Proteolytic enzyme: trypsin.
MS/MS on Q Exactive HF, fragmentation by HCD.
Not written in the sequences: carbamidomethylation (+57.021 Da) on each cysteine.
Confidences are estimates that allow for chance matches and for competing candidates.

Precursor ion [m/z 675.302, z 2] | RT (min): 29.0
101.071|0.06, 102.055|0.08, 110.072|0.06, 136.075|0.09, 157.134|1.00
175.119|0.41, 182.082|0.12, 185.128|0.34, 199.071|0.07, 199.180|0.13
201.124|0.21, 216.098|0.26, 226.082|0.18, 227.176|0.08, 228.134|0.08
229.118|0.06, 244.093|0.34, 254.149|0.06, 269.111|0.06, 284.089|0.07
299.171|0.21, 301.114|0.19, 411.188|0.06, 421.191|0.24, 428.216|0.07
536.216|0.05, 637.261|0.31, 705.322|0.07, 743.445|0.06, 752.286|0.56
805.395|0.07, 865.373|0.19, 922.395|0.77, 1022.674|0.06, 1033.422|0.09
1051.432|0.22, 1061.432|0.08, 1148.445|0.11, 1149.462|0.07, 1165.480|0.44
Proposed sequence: AINEGIDTDMDR (prob. 0.99)
Mods: none
Molecular formula: C53H88N16O23S
Calculated monoisotopic mass: 1348.5929 Da
Backbone bonds with an ion: 9 of 11
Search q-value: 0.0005
Observed mass: 1348.589 Da
Peak assignments:
E immonium	102.06
a2	157.13
y1	175.12
b2	185.13
int ID-CO	201.12
int NE-CO	216.10
int NE-H2O	226.08
int IN	228.13
int ID	229.12
int NE	244.09
b3	299.17
int NEG	301.11
b4-NH3	411.19
y3	421.19
b4	428.22
y4	536.22
y5	637.26
y6	752.29
y7	865.37
y8	922.40
y9-H2O	1033.42
y9	1051.43
y10-NH3	1148.45
y10	1165.48